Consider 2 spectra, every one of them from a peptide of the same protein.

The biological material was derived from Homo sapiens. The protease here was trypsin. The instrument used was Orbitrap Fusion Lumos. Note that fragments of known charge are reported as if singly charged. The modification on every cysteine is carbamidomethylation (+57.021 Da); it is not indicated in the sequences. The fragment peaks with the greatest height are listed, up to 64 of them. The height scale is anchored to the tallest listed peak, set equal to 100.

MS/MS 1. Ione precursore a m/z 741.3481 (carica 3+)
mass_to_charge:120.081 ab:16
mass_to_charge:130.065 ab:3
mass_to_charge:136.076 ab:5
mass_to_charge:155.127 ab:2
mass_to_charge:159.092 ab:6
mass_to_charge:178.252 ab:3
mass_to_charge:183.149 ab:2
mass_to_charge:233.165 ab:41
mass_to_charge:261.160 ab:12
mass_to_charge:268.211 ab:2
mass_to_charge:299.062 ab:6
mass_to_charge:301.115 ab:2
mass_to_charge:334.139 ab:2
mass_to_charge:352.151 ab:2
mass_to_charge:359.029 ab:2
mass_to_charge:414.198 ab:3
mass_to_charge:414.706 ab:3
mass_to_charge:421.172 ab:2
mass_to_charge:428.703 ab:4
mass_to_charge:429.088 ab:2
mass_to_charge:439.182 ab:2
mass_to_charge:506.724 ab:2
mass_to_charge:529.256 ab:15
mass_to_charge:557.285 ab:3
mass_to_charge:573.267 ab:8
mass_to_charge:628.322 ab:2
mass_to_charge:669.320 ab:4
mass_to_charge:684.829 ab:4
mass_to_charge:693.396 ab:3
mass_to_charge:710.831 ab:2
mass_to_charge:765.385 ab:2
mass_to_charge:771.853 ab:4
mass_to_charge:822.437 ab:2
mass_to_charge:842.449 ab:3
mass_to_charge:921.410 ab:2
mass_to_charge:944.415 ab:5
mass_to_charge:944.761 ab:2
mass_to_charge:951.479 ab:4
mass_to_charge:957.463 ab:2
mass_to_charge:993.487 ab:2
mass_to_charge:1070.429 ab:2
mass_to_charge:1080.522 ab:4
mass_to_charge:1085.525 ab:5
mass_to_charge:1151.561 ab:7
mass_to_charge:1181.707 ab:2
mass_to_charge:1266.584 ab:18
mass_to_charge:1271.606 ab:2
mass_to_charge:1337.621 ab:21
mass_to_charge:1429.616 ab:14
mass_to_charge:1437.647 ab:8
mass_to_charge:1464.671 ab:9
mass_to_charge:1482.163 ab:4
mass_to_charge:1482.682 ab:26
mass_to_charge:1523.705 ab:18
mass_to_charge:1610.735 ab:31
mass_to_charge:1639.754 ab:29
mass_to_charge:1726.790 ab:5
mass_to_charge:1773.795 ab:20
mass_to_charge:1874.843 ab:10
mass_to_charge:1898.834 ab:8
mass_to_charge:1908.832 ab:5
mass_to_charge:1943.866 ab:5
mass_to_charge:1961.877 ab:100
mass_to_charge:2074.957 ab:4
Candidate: FISTYSWADAEEEK(+8.01)CELK(+8.01) [secure, 99%]
Peak identities: 120.08 [Imm-F]; 136.08 [Imm-Y]; 155.13 [y1]; 159.09 [Imm-W]; 233.17 [a2]; 261.16 [b2]; 268.21 [y2]; 334.14 [internal STY-H2O]; 352.15 [internal STY]; 439.18 [internal STYS]; 557.29 [y4]; 669.32 [y11++]; 693.40 [y5]; 822.44 [y6]; 951.48 [y7]; 1080.52 [y8]; 1151.56 [y9]; 1266.58 [y10]; 1337.62 [y11]; 1523.71 [y12]; 1610.74 [y13]; 1773.80 [y14]; 1874.84 [y15]; 1943.87 [y16-H2O]; 1961.88 [y16]; 2074.96 [y17]

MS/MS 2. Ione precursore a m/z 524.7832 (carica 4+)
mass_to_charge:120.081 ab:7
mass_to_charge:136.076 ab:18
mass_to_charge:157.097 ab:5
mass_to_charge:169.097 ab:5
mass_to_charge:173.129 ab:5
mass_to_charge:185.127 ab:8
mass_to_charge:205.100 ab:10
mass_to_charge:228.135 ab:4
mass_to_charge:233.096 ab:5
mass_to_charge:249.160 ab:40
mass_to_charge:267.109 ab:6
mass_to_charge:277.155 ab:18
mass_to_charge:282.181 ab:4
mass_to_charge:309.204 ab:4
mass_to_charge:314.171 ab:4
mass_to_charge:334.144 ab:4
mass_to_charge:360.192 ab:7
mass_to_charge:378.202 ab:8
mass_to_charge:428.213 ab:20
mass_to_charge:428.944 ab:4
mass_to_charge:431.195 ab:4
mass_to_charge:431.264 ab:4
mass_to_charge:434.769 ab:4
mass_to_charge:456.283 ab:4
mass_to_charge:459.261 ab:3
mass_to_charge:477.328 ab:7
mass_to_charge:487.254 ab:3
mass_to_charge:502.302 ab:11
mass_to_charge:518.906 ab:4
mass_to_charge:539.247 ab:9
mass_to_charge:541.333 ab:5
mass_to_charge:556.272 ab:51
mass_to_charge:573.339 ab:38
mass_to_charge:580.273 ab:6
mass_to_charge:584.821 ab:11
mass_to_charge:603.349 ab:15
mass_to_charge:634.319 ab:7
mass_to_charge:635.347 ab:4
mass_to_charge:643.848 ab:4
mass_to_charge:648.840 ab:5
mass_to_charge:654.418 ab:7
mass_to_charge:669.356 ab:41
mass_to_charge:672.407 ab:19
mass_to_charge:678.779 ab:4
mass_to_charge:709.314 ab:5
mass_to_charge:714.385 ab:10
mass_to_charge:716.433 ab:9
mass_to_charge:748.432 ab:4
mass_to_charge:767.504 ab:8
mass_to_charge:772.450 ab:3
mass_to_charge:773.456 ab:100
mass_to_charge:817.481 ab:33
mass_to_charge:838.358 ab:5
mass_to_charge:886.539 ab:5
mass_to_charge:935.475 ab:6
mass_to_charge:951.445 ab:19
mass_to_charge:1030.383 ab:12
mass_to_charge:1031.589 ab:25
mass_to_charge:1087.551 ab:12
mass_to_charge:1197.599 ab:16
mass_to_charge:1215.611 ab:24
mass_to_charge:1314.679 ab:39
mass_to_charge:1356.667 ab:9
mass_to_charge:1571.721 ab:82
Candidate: EHAELEELK(+8.01)QVLLQNER(+10.01) [secure, 99%]
Peak identities: 185.13 [y1]; 267.11 [b2]; 314.17 [y2]; 428.21 [y3]; 477.33 [internal LK(+8.01)QV]; 539.25 [y4-NH3]; 556.27 [y4]; 573.34 [y9++]; 580.27 [b5]; 648.84 [b11-H2O++]; 669.36 [y5]; 709.31 [b6]; 714.39 [b12++]; 838.36 [b7]; 951.45 [b8]; 1087.55 [b9]; 1197.60 [b10-H2O]; 1215.61 [b10]; 1314.68 [b11]

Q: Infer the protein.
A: Inositol 1,4,5-triphosphate receptor associated 2 (IRAG2, Q12912).

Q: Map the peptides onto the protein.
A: EHAELEELKQVLLQNER (328-344), FISTYSWADAEEEKCELK (422-439).

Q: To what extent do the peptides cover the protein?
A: Covered: 35 of 555 residues = 6%.